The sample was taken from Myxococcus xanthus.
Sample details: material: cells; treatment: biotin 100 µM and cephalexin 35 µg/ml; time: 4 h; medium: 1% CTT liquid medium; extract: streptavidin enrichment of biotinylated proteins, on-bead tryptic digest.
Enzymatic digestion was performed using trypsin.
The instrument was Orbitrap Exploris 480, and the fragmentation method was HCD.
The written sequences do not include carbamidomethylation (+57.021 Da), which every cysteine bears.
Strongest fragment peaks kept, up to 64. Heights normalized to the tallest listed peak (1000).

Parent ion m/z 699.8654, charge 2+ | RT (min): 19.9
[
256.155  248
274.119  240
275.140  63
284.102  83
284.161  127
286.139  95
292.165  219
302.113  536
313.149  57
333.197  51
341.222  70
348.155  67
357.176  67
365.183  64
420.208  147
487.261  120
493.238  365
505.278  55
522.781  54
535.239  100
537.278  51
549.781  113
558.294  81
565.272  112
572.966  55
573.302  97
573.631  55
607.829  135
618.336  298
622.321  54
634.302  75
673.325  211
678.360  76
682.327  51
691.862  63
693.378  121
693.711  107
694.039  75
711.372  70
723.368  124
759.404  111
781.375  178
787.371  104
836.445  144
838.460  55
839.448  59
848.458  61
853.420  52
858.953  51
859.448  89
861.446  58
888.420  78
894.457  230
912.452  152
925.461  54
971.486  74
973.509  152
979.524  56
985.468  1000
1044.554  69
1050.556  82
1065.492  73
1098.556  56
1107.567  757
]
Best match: YKGGVLFVDSADK [99%]
Mods: none; Error: -2.0 ppm; Matched intensity: 28%; Bond coverage: 8 of 12; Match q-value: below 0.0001; Neutral mass: 1397.716 Da
Matched peaks: 275.140 b2-17, 292.165 b2, 420.208 y4, 487.261 b5-18, 505.278 b5, 535.239 y5, 618.336 y12^2+, 634.302 y6, 781.375 y7, 894.457 y8, 979.524 b9, 1050.556 y10, 1107.567 y11